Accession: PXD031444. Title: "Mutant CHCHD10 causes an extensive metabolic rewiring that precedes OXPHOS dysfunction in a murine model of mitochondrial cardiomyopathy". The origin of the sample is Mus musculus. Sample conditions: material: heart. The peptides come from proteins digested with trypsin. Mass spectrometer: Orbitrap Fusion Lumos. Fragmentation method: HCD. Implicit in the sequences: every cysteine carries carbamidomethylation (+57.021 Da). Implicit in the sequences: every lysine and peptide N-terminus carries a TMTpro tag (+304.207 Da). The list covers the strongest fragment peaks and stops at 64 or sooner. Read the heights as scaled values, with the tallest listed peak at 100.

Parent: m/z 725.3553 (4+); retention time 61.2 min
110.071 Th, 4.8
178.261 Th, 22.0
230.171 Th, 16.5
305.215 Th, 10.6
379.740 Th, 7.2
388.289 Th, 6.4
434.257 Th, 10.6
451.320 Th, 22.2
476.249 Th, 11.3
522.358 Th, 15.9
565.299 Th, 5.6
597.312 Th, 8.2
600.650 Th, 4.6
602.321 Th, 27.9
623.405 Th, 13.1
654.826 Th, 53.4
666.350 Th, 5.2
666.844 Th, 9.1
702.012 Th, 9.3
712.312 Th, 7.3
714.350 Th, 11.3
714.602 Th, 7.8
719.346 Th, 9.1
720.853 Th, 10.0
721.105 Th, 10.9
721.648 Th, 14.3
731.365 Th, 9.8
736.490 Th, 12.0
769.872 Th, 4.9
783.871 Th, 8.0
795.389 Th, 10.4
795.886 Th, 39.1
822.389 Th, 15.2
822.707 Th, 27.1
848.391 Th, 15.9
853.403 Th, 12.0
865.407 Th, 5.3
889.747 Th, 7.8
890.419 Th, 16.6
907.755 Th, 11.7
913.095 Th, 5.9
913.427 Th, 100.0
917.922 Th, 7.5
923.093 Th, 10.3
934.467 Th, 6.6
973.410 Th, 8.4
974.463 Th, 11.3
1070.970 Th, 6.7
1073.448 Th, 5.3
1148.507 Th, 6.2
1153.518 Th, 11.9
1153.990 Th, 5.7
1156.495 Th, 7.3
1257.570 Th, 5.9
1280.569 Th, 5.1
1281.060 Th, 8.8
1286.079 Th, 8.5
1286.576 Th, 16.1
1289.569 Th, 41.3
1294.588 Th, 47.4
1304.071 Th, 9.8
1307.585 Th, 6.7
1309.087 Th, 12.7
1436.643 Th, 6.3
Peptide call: EMTERLEDEEEMNAELTAK and a sodium ion in place of a proton (+21.982 Da), position not fixed by the fragments, fairly confident, 90%
Peaks accounted for:
451.320 → y1 +K
522.358 → y2 +A
623.405 → y3 +T
736.490 → y4 +L
602.321 → y8++
666.844 → y9++ +E
731.365 → y10++ +E
795.886 → y11++ +E
853.403 → y12++ +D
917.922 → y13++ +E
974.463 → y14++ +L
702.012 → y15+++ +R
822.389 → y18+++ +MTE
434.257 → b1 +E
565.299 → b2 +M
666.350 → b3 +T
795.389 → b4 +E
476.249 → b5++ +R
597.312 → b7++ +LE
654.826 → b8++ +D
719.346 → b9++ +E
783.871 → b10++ +E
848.391 → b11++ +E
934.467 → b5-NH3
1073.448 → b15-NH3++
720.853 → prec-H2O++++
721.105 → prec-NH3++++
305.215 → intact tag